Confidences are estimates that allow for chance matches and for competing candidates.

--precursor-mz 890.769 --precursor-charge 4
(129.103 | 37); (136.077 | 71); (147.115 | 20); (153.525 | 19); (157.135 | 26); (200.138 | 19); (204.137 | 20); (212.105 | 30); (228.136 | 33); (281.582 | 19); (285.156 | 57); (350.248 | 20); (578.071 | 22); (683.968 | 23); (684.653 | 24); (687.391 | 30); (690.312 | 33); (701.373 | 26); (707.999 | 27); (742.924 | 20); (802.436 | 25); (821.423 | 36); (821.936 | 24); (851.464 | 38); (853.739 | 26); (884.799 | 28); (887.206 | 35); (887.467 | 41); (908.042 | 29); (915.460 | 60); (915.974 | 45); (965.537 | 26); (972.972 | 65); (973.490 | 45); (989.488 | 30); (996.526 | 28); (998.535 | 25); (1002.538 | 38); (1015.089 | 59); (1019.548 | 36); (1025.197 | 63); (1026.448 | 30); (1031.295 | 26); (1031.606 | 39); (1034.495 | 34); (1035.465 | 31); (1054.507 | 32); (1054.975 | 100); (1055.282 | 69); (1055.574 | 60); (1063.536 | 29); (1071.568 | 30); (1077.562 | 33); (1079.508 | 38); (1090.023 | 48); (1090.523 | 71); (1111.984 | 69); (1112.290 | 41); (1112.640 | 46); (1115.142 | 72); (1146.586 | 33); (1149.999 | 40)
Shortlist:
1) LNGLAVRVPTPNVSLVDLVAILKKSTTAEEVNAK, 60%
Precursor neutral mass: 3559.047 Da
Peak identities:
129.103 y1-H2O
147.115 y1
200.138 a2
228.136 b2
285.156 b3
701.373 y13-NH3++
908.042 y17++
965.537 y18++
1015.089 b20++
1115.142 y21++

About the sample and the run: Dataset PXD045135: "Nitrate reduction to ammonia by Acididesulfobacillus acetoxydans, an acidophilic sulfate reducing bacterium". Origin (species): Acididesulfobacillus acetoxydans. Digestion enzyme: trypsin. Precursors were fragmented using HCD; instrument: Orbitrap Exploris 480.